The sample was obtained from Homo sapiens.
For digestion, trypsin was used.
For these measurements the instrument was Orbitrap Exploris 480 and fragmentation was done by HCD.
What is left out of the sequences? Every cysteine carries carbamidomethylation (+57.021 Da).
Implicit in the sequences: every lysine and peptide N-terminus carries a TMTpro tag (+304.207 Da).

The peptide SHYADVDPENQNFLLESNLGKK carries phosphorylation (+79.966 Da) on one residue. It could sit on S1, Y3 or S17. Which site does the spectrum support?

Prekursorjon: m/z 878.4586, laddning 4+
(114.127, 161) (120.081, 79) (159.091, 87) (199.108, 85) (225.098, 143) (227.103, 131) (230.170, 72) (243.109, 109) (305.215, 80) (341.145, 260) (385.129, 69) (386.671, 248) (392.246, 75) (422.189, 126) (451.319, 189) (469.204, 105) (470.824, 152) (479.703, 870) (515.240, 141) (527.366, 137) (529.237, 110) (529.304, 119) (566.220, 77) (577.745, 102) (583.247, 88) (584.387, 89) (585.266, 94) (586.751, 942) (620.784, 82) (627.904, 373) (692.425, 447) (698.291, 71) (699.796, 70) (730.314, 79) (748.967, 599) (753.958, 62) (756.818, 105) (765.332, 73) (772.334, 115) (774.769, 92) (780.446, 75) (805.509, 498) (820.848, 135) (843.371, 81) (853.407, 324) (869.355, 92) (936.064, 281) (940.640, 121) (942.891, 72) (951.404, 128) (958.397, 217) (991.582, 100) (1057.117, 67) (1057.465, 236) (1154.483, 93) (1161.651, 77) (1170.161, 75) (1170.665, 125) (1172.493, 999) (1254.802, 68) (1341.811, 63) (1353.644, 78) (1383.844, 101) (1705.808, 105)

Result: site Y3, SHY[Phospho]ADVDPENQNFLLESNLGKK. The assignment to Y3 agrees with b1 at 392.246 and b2 at 529.304, while the assignment to S1 does not. Evidence: b5++ at 479.703, b7++ at 586.751 and b7 at 1172.493. Fits Y3. Does not fit S17.

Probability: 99%
Peak identities: imm. F 120.081; internal PE-CO 199.108; internal PE 227.103; internal NQ 243.109; cleaved tag 305.215; internal PEN 341.145; b3++ 386.671; b1 392.246; b4++ 422.189; y1 451.319; internal PENQ 469.204; y3++ 470.824; b5++ 479.703; y4++ 527.366; b6++ 529.237; b2 529.304; b7-H2O++ 577.745; internal PENQN 583.247; y5++ 584.387; b7++ 586.751; y6++ 627.904; y7++ 692.425; b9++ 699.796; internal PENQNF 730.314; y8++ 748.967; b10++ 756.818; b3 772.334; y15+++ 780.446; y9++ 805.509; b11++ 820.848; b4 843.371; b12-NH3++ 869.355; y11++ 936.064; y3 940.640; b13-NH3++ 942.891; b13++ 951.404; b5 958.397; y12-NH3++ 991.582; y13++ 1057.117; b6 1057.465; b7-H2O 1154.483; y15-NH3++ 1161.651; y15++ 1170.161; y15++ isotope 1170.665; b7 1172.493; y6 1254.802; y7 1383.844